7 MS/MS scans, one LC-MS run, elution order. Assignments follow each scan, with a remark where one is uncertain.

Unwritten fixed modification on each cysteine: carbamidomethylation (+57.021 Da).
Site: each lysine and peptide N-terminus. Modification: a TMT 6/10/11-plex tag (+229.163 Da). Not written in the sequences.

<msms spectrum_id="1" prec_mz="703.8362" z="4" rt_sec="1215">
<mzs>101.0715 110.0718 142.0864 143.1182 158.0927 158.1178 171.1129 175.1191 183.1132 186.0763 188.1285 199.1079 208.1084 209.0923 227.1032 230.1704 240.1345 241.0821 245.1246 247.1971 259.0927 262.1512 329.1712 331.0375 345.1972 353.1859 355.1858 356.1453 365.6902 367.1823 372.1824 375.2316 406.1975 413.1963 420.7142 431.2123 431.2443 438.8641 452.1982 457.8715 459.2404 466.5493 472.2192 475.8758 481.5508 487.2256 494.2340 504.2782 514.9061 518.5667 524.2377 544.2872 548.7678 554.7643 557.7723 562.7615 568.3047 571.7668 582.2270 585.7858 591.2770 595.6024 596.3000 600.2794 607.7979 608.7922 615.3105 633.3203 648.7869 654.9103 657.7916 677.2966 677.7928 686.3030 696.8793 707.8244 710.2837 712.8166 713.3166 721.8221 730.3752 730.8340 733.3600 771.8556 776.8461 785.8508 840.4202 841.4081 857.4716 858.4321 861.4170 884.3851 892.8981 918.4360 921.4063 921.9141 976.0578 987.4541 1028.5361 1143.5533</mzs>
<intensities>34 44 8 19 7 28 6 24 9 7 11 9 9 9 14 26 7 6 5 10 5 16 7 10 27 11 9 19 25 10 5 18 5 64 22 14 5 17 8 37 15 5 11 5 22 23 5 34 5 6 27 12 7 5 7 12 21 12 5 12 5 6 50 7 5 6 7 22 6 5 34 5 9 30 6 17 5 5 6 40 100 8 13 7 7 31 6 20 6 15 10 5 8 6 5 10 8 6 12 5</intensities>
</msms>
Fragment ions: {"175.1191": "y(1)+", "262.1512": "y(2)+", "375.2316": "y(3)+", "504.2782": "y(4)+", "633.3203": "y(5)+", "730.3752": "y(6)+", "365.6902": "y(6)++", "858.4321": "y(7)+", "1028.5361": "y(9)+", "345.1972": "b(1)+", "459.2404": "b(2)+", "596.3000": "b(3)+", "733.3600": "b(4)+", "367.1823": "b(4)++", "245.1246": "b(4)+++", "861.4170": "b(5)+", "431.2123": "b(5)++", "918.4360": "b(6)+", "571.7668": "b(8)++", "600.2794": "b(9)++", "657.7916": "b(10)++", "438.8641": "b(10)+++", "686.3030": "b(11)++", "457.8715": "b(11)+++", "721.8221": "b(12)++", "481.5508": "b(12)+++", "785.8508": "b(13)++", "524.2377": "b(13)+++", "892.8981": "b(15)++", "595.6024": "b(15)+++", "921.4063": "b(16)++", "158.0927": "y(1)-NH3+", "615.3105": "y(5)-H2O+", "840.4202": "y(7)-H2O+", "841.4081": "y(7)-NH3+", "420.7142": "y(7)-H2O++", "987.4541": "b(7)-H2O+", "494.2340": "b(7)-H2O++", "562.7615": "b(8)-H2O++", "591.2770": "b(9)-H2O++", "648.7869": "b(10)-H2O++", "677.2966": "b(11)-H2O++", "677.7928": "b(11)-NH3++", "712.8166": "b(12)-H2O++", "776.8461": "b(13)-H2O++", "884.3851": "b(15)-NH3++", "431.2443": "a(2)+", "568.3047": "a(3)+", "143.1182": "GI-CO internal", "171.1129": "GI internal", "199.1079": "PE-CO internal", "209.0923": "PE-H2O internal", "227.1032": "PE internal", "241.0821": "EE-H2O internal", "259.0927": "EE internal", "356.1453": "PEE internal", "101.0715": "imm Q", "110.0718": "imm H", "230.1704": "whole tag", "713.3166": "b(12)-H2O++ isotope", "921.9141": "b(16)++ isotope"}
Best candidate: DNHHQGSHGDGAQVN(+0.98)GIQPEEISR
Est. probability: 98%

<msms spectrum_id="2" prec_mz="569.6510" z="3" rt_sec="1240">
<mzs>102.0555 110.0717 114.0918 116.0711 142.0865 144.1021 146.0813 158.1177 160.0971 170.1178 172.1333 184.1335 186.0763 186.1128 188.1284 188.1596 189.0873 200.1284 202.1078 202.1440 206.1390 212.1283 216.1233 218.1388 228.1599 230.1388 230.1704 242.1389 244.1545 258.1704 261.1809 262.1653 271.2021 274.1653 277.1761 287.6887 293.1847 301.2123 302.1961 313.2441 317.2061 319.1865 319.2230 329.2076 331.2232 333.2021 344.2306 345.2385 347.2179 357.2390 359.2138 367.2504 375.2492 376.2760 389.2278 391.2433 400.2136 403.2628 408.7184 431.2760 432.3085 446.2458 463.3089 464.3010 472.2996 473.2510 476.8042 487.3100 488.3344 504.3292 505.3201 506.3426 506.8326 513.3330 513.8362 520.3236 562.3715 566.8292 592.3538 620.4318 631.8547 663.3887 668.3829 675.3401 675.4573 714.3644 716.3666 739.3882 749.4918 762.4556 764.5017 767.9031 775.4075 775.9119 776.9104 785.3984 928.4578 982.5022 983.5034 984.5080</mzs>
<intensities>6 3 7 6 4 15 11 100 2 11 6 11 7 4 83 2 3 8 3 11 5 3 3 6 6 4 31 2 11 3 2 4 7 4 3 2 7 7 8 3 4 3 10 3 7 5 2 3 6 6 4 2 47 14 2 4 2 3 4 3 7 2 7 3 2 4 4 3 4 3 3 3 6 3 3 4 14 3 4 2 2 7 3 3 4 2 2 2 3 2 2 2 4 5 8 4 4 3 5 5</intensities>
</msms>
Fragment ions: {"376.2760": "y(1)+", "463.3089": "y(2)+", "592.3538": "y(3)+", "663.3887": "y(4)+", "762.4556": "y(5)+", "566.8292": "y(8)++", "317.2061": "b(1)+", "446.2458": "b(2)+", "473.2510": "b(6)++", "714.3644": "b(4)-NH3+", "785.3984": "b(5)-NH3+", "928.4578": "b(6)-NH3+", "102.0555": "imm E", "230.1704": "whole tag"}
Best candidate: SEERAE(+14.02)VAESK
Est. probability: 40%

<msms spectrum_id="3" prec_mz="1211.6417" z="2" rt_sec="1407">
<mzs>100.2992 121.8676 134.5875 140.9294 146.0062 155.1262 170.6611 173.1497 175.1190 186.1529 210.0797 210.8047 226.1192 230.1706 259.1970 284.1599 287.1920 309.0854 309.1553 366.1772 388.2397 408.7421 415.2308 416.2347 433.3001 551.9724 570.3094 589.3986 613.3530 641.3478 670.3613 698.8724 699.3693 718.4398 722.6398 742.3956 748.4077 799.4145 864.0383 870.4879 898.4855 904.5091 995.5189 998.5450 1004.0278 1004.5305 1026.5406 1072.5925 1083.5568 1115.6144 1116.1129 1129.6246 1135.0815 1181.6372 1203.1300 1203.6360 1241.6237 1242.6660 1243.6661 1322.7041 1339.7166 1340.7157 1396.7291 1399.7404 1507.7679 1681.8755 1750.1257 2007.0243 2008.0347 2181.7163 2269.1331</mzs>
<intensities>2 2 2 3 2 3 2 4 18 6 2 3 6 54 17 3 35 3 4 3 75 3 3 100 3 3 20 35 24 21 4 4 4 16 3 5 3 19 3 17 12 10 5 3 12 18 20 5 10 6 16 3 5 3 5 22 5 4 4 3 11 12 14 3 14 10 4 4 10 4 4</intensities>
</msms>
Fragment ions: {"175.1190": "y(1)+", "589.3986": "y(3)+", "718.4398": "y(4)+", "904.5091": "y(6)+", "1072.5925": "y(8)+", "1129.6246": "y(9)+", "1242.6660": "y(10)+", "1339.7166": "y(11)+", "670.3613": "y(11)++", "1396.7291": "y(12)+", "698.8724": "y(12)++", "1004.0278": "y(19)++", "287.1920": "b(1)+", "416.2347": "b(2)+", "570.3094": "b(4)+", "641.3478": "b(5)+", "742.3956": "b(6)+", "799.4145": "b(7)+", "898.4855": "b(8)+", "1026.5406": "b(9)+", "1083.5568": "b(10)+", "1322.7041": "y(11)-NH3+", "1507.7679": "y(13)-NH3+", "995.5189": "y(19)-NH3++", "259.1970": "a(1)+", "388.2397": "a(2)+", "613.3530": "a(5)+", "870.4879": "a(8)+", "998.5450": "a(9)+", "1203.1300": "parent-NH3++", "226.1192": "PGA internal", "230.1706": "whole tag", "699.3693": "y(12)++ isotope", "1004.5305": "y(19)++ isotope", "1243.6661": "y(10)+ isotope", "1340.7157": "y(11)+ isotope"}
Best candidate: GEPGATGVQGPP(+15.99)GPAGEEGKR
Est. probability: 75%

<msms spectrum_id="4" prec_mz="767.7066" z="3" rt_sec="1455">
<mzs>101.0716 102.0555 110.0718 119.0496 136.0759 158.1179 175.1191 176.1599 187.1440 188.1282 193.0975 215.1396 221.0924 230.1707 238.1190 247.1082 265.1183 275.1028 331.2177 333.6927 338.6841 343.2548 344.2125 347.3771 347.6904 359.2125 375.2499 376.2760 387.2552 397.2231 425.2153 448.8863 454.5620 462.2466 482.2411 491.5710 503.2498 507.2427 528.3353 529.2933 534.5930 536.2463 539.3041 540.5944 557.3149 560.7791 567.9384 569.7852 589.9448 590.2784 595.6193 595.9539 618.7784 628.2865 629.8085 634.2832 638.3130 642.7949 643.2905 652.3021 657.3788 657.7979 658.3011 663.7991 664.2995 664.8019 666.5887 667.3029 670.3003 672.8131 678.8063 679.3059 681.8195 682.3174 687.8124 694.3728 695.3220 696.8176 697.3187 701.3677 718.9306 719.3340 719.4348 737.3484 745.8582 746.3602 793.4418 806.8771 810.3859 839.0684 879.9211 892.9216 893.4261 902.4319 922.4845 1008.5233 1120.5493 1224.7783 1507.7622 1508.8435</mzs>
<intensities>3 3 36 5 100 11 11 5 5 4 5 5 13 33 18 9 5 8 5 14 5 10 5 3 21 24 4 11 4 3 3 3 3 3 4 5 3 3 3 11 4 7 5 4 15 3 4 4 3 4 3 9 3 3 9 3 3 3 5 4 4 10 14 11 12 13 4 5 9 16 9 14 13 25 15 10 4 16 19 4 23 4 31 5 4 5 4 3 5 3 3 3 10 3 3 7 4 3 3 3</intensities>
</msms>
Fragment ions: {"359.2125": "b(1)+", "557.3149": "b(3)+", "694.3728": "b(4)+", "347.6904": "b(4)++", "793.4418": "b(5)+", "397.2231": "b(5)++", "922.4845": "b(6)+", "569.7852": "b(8)++", "638.3130": "b(9)++", "745.8582": "b(11)++", "221.0924": "y(2)-H2O+", "539.3041": "b(3)-H2O+", "338.6841": "b(4)-H2O++", "1120.5493": "b(8)-H2O+", "560.7791": "b(8)-H2O++", "737.3484": "b(11)-NH3++", "331.2177": "a(1)+", "507.2427": "TLEY internal", "101.0716": "imm Q", "102.0555": "imm E", "110.0718": "imm H", "136.0759": "imm Y", "230.1707": "whole tag", "746.3602": "b(11)++ isotope"}
Best candidate: EPTHVEESHSQQTTLEYG
Est. probability: 90%

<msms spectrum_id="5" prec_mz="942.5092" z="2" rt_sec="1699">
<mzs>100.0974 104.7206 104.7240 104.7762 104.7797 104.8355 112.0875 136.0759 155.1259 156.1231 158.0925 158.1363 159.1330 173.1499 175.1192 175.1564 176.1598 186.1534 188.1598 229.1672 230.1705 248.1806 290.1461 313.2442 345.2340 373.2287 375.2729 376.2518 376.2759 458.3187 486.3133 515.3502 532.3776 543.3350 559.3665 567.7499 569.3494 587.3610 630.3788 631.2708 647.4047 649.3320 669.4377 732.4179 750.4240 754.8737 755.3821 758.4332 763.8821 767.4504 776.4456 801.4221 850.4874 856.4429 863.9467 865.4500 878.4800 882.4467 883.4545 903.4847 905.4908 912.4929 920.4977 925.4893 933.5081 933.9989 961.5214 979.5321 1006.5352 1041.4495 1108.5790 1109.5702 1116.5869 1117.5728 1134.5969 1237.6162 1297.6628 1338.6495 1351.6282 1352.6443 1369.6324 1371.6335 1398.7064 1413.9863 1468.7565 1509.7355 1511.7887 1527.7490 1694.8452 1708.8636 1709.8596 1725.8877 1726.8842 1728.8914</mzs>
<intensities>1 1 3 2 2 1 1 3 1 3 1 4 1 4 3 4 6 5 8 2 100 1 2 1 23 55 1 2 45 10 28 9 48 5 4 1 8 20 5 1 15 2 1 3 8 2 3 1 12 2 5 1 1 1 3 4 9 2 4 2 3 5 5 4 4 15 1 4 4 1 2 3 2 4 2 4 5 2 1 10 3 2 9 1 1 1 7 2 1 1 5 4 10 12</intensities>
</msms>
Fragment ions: {"376.2759": "y(1)+", "532.3776": "y(2)+", "647.4047": "y(3)+", "776.4456": "y(4)+", "905.4908": "y(5)+", "1006.5352": "y(6)+", "1134.5969": "y(7)+", "1297.6628": "y(8)+", "649.3320": "y(8)++", "1398.7064": "y(9)+", "1511.7887": "y(10)+", "373.2287": "b(1)+", "486.3133": "b(2)+", "587.3610": "b(3)+", "750.4240": "b(4)+", "878.4800": "b(5)+", "979.5321": "b(6)+", "1108.5790": "b(7)+", "1237.6162": "b(8)+", "1352.6443": "b(9)+", "754.8737": "b(10)++", "515.3502": "y(2)-NH3+", "630.3788": "y(3)-NH3+", "758.4332": "y(4)-H2O+", "1116.5869": "y(7)-H2O+", "1117.5728": "y(7)-NH3+", "569.3494": "b(3)-H2O+", "732.4179": "b(4)-H2O+", "961.5214": "b(6)-H2O+", "345.2340": "a(1)+", "458.3187": "a(2)+", "559.3665": "a(3)+", "850.4874": "a(5)+", "933.5081": "parent-H2O++", "933.9989": "parent-NH3++", "112.0875": "imm R-NH3", "136.0759": "imm Y", "230.1705": "whole tag", "755.3821": "b(10)++ isotope"}
Best candidate: E(+14.02)LTYQTEEDRK
Est. probability: 90%

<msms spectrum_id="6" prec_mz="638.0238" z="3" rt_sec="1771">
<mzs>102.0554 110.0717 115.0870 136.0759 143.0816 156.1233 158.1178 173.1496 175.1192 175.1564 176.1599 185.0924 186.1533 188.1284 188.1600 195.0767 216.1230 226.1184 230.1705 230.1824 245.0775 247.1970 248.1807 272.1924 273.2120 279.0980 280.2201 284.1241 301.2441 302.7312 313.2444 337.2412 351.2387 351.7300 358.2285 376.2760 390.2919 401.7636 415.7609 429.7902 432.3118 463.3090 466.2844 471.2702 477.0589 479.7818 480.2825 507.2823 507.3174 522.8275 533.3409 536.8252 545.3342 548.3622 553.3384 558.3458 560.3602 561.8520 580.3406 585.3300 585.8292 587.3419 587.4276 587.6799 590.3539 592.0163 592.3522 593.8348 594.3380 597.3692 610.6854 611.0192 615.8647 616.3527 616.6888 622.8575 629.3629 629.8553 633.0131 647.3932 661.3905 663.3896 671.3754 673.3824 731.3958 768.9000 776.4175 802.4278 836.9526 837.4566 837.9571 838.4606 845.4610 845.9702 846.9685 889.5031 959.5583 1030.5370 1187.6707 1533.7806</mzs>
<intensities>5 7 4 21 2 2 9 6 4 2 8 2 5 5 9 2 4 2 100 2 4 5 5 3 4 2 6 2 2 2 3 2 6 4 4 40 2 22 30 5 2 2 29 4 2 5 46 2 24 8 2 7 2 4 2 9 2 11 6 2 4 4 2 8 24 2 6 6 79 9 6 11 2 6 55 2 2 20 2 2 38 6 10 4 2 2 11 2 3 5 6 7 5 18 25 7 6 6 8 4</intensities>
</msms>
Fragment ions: {"376.2760": "y(1)+", "507.3174": "y(2)+", "587.4276": "b(1)+", "351.2387": "b(2)++", "415.7609": "b(3)++", "959.5583": "b(4)+", "480.2825": "b(4)++", "536.8252": "b(5)++", "1187.6707": "b(6)+", "594.3380": "b(6)++", "629.8553": "b(7)++", "768.9000": "b(9)++", "590.3539": "y(3)-CH4SO+", "661.3905": "y(4)-CH4SO+", "776.4175": "y(5)-CH4SO+", "889.5031": "y(6)-CH4SO+", "585.3300": "b(6)-H2O++", "585.8292": "b(6)-NH3++", "616.6888": "parent-CH4SO+++", "102.0554": "imm E", "230.1705": "whole tag"}
Best candidate: KNEELDAM(+15.99)MK
Est. probability: 99%

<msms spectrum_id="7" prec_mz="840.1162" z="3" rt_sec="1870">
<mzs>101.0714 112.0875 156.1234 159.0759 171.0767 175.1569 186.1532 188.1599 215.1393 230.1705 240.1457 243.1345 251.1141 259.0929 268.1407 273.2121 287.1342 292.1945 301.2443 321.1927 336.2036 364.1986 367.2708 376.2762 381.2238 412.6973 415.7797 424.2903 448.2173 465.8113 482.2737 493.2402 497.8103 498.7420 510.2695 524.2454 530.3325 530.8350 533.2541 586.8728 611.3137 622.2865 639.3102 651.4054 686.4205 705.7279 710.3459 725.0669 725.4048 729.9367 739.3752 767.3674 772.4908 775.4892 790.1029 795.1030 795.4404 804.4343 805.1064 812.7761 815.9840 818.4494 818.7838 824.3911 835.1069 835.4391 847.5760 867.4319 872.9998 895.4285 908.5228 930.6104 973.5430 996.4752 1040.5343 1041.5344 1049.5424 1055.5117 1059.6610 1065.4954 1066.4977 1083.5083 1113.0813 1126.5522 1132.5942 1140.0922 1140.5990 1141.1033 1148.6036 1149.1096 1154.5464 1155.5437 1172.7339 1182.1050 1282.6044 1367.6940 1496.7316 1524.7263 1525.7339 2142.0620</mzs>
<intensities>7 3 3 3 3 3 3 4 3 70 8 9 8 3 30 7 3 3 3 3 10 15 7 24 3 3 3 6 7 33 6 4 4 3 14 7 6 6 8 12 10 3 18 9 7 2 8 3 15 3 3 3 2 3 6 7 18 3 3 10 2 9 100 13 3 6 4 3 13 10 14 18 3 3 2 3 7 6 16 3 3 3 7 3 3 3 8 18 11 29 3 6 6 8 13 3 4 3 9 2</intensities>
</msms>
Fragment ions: {"376.2762": "y(1)+", "367.2708": "y(2)++", "847.5760": "y(3)+", "424.2903": "y(3)++", "497.8103": "y(4)++", "510.2695": "b(2)+", "639.3102": "b(3)+", "710.3459": "b(4)+", "767.3674": "b(5)+", "824.3911": "b(6)+", "895.4285": "b(7)+", "996.4752": "b(8)+", "1083.5083": "b(9)+", "1154.5464": "b(10)+", "1282.6044": "b(11)+", "1524.7263": "b(13)+", "415.7797": "y(3)-NH3++", "1065.4954": "b(9)-H2O+", "482.2737": "a(2)+", "611.3137": "a(3)+", "867.4319": "a(7)+", "1055.5117": "a(9)+", "1126.5522": "a(10)+", "1496.7316": "a(13)+", "101.0714": "imm Q", "1066.4977": "b(9)-H2O+ isotope"}
Best candidate: LEEAGGATSAQIEM(+15.99)NKK, carrying a potassium ion in place of a proton (+37.956 Da) at an undetermined site
Est. probability: 40%

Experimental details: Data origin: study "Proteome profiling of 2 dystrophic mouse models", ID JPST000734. The sample was prepared from Mus musculus. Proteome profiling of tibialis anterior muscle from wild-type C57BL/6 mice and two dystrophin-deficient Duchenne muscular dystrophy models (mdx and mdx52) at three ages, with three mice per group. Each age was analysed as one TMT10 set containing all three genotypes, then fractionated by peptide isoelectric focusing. Conditions of this sample: strain: C57BL/6 background; material: tibialis anterior muscle; health: mixed: healthy and Duchenne muscular dystrophy models; time: 16 weeks of age; multiplexed genotypes: wild type, mdx, mdx52 (3 mice each); fraction: IEF fraction 65. The proteins had been digested by trypsin. Instrument used: Q Exactive. Fragmentation used: HCD.